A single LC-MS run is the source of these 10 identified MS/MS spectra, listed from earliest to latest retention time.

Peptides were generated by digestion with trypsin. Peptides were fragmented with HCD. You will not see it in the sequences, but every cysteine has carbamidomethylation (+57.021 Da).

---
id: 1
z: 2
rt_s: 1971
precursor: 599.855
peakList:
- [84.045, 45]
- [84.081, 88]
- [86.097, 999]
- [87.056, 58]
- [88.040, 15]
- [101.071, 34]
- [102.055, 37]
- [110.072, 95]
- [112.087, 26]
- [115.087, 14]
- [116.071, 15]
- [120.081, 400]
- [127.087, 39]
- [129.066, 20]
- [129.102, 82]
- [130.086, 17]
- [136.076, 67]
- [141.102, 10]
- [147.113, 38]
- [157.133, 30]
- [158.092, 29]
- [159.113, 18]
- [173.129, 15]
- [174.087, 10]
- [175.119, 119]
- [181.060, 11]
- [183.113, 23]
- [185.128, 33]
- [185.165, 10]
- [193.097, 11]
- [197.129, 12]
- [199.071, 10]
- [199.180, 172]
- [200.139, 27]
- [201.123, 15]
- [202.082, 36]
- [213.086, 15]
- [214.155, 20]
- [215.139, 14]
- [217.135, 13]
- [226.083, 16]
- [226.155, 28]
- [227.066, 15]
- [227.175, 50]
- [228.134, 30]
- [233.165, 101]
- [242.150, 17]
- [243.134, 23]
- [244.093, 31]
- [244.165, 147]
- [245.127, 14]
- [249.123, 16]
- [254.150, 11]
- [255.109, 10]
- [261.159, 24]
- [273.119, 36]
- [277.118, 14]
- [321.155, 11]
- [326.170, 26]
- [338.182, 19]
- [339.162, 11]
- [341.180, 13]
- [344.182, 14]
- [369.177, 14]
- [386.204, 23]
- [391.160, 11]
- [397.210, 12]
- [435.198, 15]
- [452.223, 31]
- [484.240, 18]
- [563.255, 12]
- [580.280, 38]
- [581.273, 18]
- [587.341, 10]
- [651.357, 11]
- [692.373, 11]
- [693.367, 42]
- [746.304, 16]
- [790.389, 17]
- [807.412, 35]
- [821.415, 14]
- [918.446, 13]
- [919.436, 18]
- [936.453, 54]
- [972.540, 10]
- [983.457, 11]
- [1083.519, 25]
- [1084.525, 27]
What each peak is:
147.113	y_1+
244.165	y_2+
587.341	y_5+
972.540	y_9+
227.175	b_2+
129.102	y_1-H2O+
130.086	y_1-NH3+
226.155	y_2-H2O+
199.180	a_2+
255.109	internal NSA-H2O
273.119	internal NSA
326.170	internal IET-H2O
344.182	internal IET
386.204	internal LNSA
84.045	E-H2O immonium
84.081	K-NH3 immonium
86.097	L/I immonium
87.056	N immonium
102.055	E immonium
Best match: ILNSAIETIPK 90%
Modified residues: none
Matched intensity: 48%
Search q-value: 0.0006
Another precursor seems to contribute: IFENLQNYR, charge 2, m/z 598.81; its peaks: y_1+ 175.119, b_2+ 261.159, y_2+ 338.182, y_3+ 452.223, y_4+ 580.280, y_5+ 693.367, y_6+ 807.412, y_7+ 936.453, y_8+ 1083.519

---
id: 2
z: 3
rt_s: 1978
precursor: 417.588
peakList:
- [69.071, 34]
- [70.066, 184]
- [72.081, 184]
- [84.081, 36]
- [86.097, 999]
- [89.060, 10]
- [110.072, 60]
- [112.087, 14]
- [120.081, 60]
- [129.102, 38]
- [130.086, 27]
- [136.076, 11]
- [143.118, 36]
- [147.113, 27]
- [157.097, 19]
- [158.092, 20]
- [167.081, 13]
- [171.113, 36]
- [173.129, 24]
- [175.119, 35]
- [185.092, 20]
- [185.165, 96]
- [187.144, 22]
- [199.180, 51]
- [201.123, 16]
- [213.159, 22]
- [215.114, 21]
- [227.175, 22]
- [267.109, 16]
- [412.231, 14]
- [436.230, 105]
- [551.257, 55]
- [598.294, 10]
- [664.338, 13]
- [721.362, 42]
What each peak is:
147.113	y_1+
412.231	y_4+
598.294	y_6+
227.175	b_2+
129.102	y_1-H2O+
130.086	y_1-NH3+
201.123	y_2-NH3+
199.180	a_2+
143.118	internal LG-CO
171.113	internal LG
185.165	internal LV-CO
213.159	internal LV
267.109	internal EH
72.081	V immonium
84.081	K-NH3 immonium
86.097	L/I immonium
110.072	H immonium
Best match: LLLVTLGEHGAK 90%
Modified residues: none
Matched intensity: 71%
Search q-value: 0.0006

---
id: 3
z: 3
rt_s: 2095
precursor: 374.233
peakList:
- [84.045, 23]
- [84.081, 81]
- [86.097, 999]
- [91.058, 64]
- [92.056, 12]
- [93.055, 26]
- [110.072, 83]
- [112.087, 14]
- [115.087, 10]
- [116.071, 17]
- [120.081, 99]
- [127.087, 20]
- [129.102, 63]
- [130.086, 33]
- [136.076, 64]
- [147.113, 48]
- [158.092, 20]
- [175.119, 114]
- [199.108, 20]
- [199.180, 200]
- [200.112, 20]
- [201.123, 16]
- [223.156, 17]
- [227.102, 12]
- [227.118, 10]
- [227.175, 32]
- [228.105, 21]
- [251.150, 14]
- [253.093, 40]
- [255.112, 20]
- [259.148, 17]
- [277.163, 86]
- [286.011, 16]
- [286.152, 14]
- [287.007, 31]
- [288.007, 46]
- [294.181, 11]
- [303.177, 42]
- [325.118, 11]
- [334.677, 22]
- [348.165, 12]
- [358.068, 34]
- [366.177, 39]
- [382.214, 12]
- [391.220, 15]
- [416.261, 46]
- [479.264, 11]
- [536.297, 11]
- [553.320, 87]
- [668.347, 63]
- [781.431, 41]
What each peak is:
175.119	y_1+
303.177	y_2+
416.261	y_3+
553.320	y_4+
277.163	y_4++
668.347	y_5+
334.677	y_5++
781.431	y_6+
391.220	y_6++
227.175	b_2+
158.092	y_1-NH3+
286.152	y_2-NH3+
536.297	y_4-NH3+
382.214	y_6-H2O++
199.180	a_2+
223.156	internal HI-CO
251.150	internal HI
253.093	internal DH
366.177	internal LDH
479.264	internal ILDH
84.045	Q-NH3 immonium
86.097	L/I immonium
110.072	H immonium
112.087	R-NH3 immonium
Best match: LLILDHIQR 99%
Modified residues: none
Matched intensity: 71%
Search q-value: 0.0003

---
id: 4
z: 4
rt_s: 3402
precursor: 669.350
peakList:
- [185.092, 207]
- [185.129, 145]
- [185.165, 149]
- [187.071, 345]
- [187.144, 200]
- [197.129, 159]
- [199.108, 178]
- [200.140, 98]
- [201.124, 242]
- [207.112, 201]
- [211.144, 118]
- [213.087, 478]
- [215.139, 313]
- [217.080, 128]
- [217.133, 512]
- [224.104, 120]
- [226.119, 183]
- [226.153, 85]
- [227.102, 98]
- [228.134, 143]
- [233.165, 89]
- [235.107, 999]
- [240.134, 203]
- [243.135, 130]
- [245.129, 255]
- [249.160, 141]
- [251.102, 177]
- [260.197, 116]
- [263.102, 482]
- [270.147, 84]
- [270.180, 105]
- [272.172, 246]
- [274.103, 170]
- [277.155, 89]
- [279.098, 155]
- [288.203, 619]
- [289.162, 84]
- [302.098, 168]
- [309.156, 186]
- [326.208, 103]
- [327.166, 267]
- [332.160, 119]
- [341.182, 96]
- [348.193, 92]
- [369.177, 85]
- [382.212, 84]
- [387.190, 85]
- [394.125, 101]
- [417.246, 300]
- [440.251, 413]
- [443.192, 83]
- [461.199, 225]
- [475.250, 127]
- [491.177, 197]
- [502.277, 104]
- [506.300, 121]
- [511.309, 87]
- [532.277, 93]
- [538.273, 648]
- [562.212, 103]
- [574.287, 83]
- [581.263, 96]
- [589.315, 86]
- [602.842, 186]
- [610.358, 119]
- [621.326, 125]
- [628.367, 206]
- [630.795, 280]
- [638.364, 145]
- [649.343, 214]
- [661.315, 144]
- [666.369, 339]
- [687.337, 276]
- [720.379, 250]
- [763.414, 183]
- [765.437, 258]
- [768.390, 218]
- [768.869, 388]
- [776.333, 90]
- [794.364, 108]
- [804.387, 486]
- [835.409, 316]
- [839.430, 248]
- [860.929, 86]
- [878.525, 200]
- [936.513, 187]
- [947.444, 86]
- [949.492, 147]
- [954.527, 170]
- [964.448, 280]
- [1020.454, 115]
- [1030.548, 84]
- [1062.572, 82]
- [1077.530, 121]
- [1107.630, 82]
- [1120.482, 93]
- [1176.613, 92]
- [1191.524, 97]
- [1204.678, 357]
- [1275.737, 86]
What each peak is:
288.203	y_2+
417.246	y_3+
532.277	y_4+
661.315	y_5+
581.263	y_9++
630.795	y_10++
687.337	y_11++
768.869	y_12++
804.387	y_13++
860.929	y_14++
574.287	y_14+++
274.103	b_3+
387.190	b_4+
628.367	b_6+
954.527	b_10+
369.177	b_4-H2O+
610.358	b_6-H2O+
936.513	b_10-H2O+
226.119	internal PAG
327.166	internal PAGT
348.193	internal IAY
440.251	internal PAGTI
Best match: GDTIKLPAGTIAYLVNRDDEDELR 99%
Modified residues: none
Matched intensity: 25%
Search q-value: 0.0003
Another precursor seems to contribute: EGVPTAVSHGLWLNIPDYDAPTQLVKPHER, charge 5, m/z 668.75; its peaks: b_2+ 187.071, y_4+ 538.273, y_5+ 666.369, y_6+ 765.437, y_7+ 878.525, y_9+ 1107.630, y_10+ 1204.678

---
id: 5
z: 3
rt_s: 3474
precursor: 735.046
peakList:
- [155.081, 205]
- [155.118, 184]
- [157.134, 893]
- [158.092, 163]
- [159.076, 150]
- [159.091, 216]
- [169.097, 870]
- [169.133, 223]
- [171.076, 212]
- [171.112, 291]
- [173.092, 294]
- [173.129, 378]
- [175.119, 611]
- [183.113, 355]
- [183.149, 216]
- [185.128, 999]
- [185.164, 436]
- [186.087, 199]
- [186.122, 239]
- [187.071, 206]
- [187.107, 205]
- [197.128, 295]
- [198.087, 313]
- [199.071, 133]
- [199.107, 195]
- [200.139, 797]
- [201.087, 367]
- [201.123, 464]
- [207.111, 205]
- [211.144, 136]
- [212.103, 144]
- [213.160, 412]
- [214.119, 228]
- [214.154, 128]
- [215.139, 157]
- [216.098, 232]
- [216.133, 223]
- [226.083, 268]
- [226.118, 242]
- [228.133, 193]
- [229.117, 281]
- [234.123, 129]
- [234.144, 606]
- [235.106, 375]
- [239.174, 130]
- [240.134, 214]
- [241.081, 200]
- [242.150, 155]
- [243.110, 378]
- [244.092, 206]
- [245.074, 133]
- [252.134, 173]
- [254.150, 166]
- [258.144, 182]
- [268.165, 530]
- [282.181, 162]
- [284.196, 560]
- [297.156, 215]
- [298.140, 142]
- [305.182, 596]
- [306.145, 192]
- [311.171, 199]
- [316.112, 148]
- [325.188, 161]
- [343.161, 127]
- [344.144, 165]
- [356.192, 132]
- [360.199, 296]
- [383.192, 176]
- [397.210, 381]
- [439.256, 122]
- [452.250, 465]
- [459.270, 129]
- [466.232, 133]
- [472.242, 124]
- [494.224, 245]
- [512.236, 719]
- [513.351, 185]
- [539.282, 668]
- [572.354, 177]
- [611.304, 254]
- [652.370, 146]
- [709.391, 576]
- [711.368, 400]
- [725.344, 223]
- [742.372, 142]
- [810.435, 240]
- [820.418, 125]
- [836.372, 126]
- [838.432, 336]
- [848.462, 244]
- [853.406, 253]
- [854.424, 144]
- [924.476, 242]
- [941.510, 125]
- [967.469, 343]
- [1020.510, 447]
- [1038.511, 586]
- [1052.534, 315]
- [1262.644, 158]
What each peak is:
234.144	y_2+
305.182	y_3+
452.250	y_4+
539.282	y_5+
652.370	y_6+
709.391	y_7+
838.432	y_8+
967.469	y_9+
1038.511	y_10+
200.139	b_2+
711.368	b_7+
356.192	b_7++
810.435	b_8+
924.476	b_9+
1052.534	b_10+
216.133	y_2-H2O+
820.418	y_8-H2O+
1020.510	y_10-H2O+
183.113	b_2-NH3+
397.210	b_8-NH3++
240.134	internal GLS-H2O
258.144	internal GLS
268.165	internal PAV
306.145	internal SFA
316.112	internal EEG
344.144	internal VED
512.236	internal PAVED
611.304	internal PAVEDV
Best match: AKPAVEDVNQLAEEGLSFASK 99%
Modified residues: none
Matched intensity: 36%
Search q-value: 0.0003

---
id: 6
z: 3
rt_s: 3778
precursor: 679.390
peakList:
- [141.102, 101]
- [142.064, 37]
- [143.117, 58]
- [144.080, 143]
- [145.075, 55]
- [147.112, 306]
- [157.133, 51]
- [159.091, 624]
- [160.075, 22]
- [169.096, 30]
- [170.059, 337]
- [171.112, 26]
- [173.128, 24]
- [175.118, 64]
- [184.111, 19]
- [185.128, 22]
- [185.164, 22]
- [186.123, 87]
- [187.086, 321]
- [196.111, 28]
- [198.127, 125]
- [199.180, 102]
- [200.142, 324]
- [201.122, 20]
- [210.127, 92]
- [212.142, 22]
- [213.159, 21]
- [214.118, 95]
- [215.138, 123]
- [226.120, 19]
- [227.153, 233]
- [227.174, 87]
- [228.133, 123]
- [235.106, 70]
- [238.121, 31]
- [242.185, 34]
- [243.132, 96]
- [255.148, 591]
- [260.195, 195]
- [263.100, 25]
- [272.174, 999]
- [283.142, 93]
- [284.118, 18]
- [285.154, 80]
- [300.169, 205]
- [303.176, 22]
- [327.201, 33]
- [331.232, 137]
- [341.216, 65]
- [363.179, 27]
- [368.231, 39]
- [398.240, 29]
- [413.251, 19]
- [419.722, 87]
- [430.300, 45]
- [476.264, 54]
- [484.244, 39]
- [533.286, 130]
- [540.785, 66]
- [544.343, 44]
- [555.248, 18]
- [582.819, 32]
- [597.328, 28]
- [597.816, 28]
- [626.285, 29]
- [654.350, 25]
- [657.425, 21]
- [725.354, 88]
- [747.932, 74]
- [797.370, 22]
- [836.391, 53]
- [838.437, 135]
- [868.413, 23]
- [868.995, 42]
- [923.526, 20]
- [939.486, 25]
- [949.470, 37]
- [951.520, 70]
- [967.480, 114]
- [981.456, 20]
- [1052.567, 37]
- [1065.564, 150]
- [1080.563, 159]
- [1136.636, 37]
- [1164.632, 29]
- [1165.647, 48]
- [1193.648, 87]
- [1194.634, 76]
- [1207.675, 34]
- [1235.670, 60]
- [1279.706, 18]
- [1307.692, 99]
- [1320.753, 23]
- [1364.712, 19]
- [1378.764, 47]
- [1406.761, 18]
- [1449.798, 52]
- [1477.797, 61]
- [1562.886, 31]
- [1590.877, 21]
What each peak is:
147.112	y_1+
260.195	y_2+
331.232	y_3+
430.300	y_4+
544.343	y_5+
657.425	y_6+
747.932	y_14++
868.995	y_16++
300.169	b_2+
413.251	b_3+
242.185	y_2-H2O+
272.174	a_2+
285.154	internal NVA
327.201	internal INV
341.216	internal LIN
398.240	internal INVA
555.248	internal PADRD
626.285	internal PADRDA
159.091	W immonium
Best match: WILEPADRDAVLINVAIK 99%
Modified residues: none
Matched intensity: 33%
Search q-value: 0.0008

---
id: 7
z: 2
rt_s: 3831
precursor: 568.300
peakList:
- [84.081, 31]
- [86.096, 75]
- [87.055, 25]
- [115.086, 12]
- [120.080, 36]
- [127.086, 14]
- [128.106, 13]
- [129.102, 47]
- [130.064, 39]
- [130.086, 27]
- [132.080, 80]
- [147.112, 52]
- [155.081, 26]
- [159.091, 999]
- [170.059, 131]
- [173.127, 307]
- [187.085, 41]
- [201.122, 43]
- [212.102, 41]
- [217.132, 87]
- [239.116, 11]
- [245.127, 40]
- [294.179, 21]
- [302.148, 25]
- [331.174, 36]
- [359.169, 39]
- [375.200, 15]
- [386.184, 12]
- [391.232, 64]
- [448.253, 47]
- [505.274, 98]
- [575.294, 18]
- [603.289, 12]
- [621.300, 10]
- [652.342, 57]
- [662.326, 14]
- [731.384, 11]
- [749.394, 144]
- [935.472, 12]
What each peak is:
147.112	y_1+
294.179	y_2+
391.232	y_3+
448.253	y_4+
505.274	y_5+
652.342	y_6+
749.394	y_7+
375.200	y_7++
935.472	y_8+
201.122	b_2+
129.102	y_1-H2O+
130.086	y_1-NH3+
173.127	a_2+
127.086	internal GP-CO
155.081	internal GP
212.102	internal GGP
217.132	internal PF-CO
245.127	internal PF
302.148	internal PFG
359.169	internal PFGG
603.289	internal PFGGPF
84.081	K-NH3 immonium
86.096	L/I immonium
120.080	F immonium
159.091	W immonium
Best match: SLWPFGGPFK 99%
Modified residues: none
Matched intensity: 84%
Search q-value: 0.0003

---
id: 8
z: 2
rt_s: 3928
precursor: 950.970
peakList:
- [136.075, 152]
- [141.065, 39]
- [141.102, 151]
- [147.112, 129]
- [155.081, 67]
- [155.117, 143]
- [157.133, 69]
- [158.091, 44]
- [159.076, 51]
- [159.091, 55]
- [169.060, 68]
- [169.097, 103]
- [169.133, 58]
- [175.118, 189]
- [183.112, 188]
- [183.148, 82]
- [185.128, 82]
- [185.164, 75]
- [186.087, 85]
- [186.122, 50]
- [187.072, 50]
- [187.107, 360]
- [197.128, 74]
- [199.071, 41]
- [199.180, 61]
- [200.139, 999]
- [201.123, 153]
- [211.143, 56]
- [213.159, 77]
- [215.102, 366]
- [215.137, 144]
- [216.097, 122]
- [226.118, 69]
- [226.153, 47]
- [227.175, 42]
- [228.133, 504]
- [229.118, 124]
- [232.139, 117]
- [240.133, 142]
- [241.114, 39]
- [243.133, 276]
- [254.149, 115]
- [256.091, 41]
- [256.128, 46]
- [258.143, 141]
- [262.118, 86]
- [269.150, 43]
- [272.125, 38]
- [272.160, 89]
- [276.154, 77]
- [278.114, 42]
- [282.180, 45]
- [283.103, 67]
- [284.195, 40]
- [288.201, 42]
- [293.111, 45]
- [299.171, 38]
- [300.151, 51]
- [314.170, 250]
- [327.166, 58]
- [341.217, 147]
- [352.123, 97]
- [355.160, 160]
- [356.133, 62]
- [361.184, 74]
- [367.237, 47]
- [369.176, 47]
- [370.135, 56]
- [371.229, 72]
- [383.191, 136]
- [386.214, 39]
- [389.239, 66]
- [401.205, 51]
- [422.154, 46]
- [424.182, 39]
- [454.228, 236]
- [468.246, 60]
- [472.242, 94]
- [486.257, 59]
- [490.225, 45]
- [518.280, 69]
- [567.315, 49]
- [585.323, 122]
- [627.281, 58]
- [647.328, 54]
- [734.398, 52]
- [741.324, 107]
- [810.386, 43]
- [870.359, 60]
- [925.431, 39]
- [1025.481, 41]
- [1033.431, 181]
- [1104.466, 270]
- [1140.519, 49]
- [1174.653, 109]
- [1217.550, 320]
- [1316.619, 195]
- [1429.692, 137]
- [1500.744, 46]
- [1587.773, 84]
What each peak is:
175.118	y_1+
232.139	y_2+
361.184	y_3+
490.225	y_4+
627.281	y_5+
741.324	y_6+
1033.431	y_8+
1104.466	y_9+
1217.550	y_10+
1316.619	y_11+
1429.692	y_12+
1500.744	y_13+
1587.773	y_14+
215.102	b_2+
314.170	b_3+
401.205	b_4+
472.242	b_5+
585.323	b_6+
158.091	y_1-NH3+
383.191	b_4-H2O+
454.228	b_5-H2O+
567.315	b_6-H2O+
187.107	a_2+
240.133	internal VSA-H2O
254.149	internal SAL-H2O
258.143	internal VSA
272.160	internal SAL
284.195	internal ALV
371.229	internal VSAL
136.075	Y immonium
Best match: DVVSALVLAYENHEEGR 99%
Modified residues: none
Matched intensity: 40%
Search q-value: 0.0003
Another precursor seems to contribute: NILEAAFNTNYEEIEK, charge 2, m/z 949.46; its peaks: y_1+ 147.112, b_2+ 228.133, y_2+ 276.154, b_3+ 341.217, y_3+ 389.239, y_4+ 518.280, y_6+ 810.386, y_8+ 1025.481

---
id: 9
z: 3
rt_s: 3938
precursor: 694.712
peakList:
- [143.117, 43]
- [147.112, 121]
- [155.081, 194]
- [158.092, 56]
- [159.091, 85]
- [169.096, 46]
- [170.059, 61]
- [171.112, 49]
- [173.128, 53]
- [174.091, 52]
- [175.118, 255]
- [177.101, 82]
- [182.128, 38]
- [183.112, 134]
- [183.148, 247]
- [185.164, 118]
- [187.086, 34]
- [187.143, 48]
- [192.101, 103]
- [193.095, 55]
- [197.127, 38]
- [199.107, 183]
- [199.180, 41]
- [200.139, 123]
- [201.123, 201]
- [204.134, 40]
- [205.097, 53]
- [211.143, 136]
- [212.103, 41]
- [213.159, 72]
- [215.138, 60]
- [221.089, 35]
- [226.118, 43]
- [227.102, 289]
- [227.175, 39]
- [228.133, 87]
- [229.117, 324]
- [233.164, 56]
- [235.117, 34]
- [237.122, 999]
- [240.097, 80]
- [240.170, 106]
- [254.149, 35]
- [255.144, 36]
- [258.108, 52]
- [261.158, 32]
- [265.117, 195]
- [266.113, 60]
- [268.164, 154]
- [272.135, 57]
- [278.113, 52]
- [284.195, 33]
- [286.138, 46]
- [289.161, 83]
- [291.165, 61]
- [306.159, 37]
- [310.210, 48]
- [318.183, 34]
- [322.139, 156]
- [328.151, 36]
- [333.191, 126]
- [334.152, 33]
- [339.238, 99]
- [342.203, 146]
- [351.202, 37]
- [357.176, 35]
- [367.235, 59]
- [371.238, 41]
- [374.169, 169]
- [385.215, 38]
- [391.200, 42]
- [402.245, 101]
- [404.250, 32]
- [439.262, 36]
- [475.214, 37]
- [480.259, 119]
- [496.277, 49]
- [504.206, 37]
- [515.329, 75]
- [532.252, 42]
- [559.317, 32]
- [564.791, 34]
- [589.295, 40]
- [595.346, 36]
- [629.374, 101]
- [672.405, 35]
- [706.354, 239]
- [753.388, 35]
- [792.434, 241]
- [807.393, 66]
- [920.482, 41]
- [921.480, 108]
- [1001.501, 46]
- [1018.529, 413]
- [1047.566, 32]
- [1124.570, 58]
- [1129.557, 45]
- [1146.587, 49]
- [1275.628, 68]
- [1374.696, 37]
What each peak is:
175.118	y_1+
289.161	y_2+
402.245	y_3+
515.329	y_4+
629.374	y_5+
792.434	y_6+
921.480	y_7+
1018.529	y_8+
1146.587	y_9+
1275.628	y_10+
1374.696	y_11+
229.117	b_2+
342.203	b_3+
595.346	b_6+
158.092	y_1-NH3+
272.135	y_2-NH3+
385.215	y_3-NH3+
1001.501	y_8-NH3+
1129.557	y_9-NH3+
564.791	y_9-H2O++
1047.566	b_10-NH3+
201.123	a_2+
254.149	internal VGP
268.164	internal GPI
310.210	internal PIV
357.176	internal VEQ
367.235	internal LVGP
391.200	internal YNL
504.206	internal PEYN
Best match: LDLVGPIVEQPEYNLLNR 99%
Modified residues: none
Matched intensity: 32%
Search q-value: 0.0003
Another precursor seems to contribute: TYGFLTPEFWK, charge 2, m/z 694.85; its peaks: y_1+ 147.112, b_2+ 265.117, b_3+ 322.139, y_2+ 333.191, y_3+ 480.259, y_5+ 706.354, y_7+ 920.482, y_9+ 1124.570

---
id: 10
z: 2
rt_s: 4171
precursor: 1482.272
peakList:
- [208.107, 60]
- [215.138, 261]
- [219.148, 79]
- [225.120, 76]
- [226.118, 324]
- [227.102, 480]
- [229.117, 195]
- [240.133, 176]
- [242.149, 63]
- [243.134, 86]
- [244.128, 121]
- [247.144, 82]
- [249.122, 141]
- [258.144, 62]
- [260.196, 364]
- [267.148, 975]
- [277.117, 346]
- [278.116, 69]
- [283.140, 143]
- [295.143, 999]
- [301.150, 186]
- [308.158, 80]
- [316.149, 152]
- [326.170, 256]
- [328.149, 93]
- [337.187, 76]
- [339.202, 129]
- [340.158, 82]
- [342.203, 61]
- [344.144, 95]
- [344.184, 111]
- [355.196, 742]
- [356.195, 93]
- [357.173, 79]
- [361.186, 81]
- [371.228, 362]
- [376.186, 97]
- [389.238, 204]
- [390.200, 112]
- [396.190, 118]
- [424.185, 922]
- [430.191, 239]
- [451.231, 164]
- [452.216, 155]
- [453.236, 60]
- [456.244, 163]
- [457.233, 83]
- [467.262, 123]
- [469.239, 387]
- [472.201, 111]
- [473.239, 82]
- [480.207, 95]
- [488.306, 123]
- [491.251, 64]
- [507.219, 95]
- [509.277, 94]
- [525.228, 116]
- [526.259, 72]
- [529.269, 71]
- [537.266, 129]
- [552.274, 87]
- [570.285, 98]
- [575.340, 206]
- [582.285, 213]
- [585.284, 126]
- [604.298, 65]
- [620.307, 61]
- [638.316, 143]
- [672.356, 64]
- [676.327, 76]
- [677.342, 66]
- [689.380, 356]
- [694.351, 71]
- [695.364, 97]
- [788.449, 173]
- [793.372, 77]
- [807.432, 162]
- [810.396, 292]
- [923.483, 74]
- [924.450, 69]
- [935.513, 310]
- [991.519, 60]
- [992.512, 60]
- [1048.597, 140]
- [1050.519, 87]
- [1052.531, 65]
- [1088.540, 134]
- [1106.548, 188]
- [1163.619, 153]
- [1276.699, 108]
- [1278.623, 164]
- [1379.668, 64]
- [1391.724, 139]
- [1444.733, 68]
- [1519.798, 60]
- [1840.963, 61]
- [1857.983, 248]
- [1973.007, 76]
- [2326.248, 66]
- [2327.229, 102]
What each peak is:
260.196	y_2+
389.238	y_3+
488.306	y_4+
575.340	y_5+
689.380	y_6+
788.449	y_7+
935.513	y_8+
1048.597	y_9+
1163.619	y_10+
1276.699	y_11+
1391.724	y_12+
1519.798	y_13+
1857.983	y_16+
2326.248	y_20+
295.143	b_2+
424.185	b_3+
537.266	b_4+
638.316	b_5+
992.512	b_8+
1106.548	b_9+
1444.733	b_12+
1088.540	b_18++
371.228	y_3-H2O+
672.356	y_6-NH3+
1840.963	y_16-NH3+
620.307	b_5-H2O+
267.148	a_2+
396.190	a_3+
509.277	a_4+
215.138	internal IT
219.148	internal FV-CO
225.120	internal EI-H2O
226.118	internal PQ
227.102	internal PE
229.117	internal DL
240.133	internal EK-H2O
242.149	internal QL
243.134	internal EI
247.144	internal FV
249.122	internal FE-CO
258.144	internal EK
277.117	internal FE
283.140	internal VNS-H2O
301.150	internal VNS
316.149	internal SVE
328.149	internal TPE
337.187	internal PEK-H2O
339.202	internal PQL
340.158	internal NPQ
342.203	internal LDI
344.144	internal DLD
355.196	internal PEK
357.173	internal LQD
361.186	internal FVN
376.186	internal DIF
390.200	internal FEI
430.191	internal NSVE
456.244	internal TPEK
467.262	internal PQLQ
469.239	internal PEKN
472.201	internal QDLD
491.251	internal FEIT
582.285	internal PQLQD
694.351	internal PEKNPQ
695.364	internal PQLQDL
Best match: FFEITPEKNPQLQDLDIFVNSVEIK 99%
Modified residues: none
Matched intensity: 78%
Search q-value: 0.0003